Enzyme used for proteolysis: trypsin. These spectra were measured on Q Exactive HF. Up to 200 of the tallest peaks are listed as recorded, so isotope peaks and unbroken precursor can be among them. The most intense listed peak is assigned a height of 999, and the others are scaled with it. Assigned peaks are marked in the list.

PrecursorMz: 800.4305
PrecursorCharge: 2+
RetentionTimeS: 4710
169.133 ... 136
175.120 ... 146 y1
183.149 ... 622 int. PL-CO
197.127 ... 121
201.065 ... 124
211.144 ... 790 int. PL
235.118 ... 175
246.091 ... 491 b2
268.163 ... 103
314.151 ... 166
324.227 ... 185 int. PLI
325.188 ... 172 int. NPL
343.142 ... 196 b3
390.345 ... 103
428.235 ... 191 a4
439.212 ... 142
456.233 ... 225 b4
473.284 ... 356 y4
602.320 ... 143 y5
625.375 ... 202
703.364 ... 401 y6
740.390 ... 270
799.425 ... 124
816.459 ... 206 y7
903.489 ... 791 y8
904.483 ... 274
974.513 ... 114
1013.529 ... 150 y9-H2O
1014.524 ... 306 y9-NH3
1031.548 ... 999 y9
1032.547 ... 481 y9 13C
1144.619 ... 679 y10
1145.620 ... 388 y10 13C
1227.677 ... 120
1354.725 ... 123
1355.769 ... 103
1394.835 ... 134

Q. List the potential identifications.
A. MNPLIQSLTEGQLR (prob. 99%)

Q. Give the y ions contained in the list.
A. y1, y4, y5, y6, y7, y8, y9 and y10.

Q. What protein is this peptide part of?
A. Large ribosomal subunit protein bL19 (rplS, Q97QC6), residues 1 to 14.

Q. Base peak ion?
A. The peak at m/z 1031.548 is assigned to y9, which represents the last 9 residues (QSLTEGQLR), charge 1+.